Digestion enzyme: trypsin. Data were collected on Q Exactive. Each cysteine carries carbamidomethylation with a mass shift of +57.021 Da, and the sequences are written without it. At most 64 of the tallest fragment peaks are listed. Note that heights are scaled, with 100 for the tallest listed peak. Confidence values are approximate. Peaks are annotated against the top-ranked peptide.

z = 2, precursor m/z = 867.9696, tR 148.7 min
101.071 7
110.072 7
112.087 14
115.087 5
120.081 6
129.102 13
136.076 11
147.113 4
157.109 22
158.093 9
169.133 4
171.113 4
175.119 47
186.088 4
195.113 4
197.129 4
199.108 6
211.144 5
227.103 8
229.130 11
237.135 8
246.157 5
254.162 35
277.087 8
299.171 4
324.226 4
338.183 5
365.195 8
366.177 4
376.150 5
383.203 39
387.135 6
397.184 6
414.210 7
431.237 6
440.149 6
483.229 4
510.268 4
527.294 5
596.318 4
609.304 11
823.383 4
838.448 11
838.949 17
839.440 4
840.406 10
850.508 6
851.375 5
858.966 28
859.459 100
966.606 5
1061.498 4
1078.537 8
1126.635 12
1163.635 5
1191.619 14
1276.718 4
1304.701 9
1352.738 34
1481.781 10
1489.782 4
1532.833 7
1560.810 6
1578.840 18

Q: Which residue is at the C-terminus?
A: Arginine [R].

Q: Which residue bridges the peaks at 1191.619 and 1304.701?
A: The two peaks differ by 113.082; this matches leucine or isoleucine (L/I), residue mass 113.084.

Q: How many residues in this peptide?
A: 15 residues in total.

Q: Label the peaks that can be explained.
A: 101.071 imm Q, 112.087 imm R-NH3, 157.109 y1-H2O, 158.093 y1-NH3, 169.133 internal VP-CO, 171.113 internal LG, 175.119 y1, 186.088 internal GQ, 197.129 internal VP, 199.108 internal PE-CO, 211.144 internal PL, 227.103 internal PE, 229.130 y2-NH3, 237.135 b2-NH3, 246.157 y2, 254.162 b2, 299.171 internal LGQ, 324.226 internal PLL, 365.195 b3-H2O, 366.177 b3-NH3, 383.203 b3, 387.135 internal PEC, 414.210 y4-NH3, 431.237 y4, 483.229 b8++, 527.294 y5-NH3, 596.318 b10++, 609.304 b5, 850.508 y8-NH3, 851.375 b7-NH3, 858.966 precursor-H2O++, 859.459 precursor-NH3++, 966.606 y9, 1061.498 b9-NH3, 1078.537 b9, 1126.635 y10, 1191.619 b10, 1276.718 a11, 1304.701 b11, 1352.738 y12, 1481.781 y13, 1489.782 b13, 1532.833 a14, 1560.810 b14, 1578.840 y14

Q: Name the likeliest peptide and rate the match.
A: RPEPECVPLLLGQAR (prob. 99%)

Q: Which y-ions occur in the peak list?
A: y1, y2, y4, y9, y10, y12, y13 and y14.

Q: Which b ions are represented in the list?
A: b2, b3, b5, b8, b9, b10, b11, b13 and b14.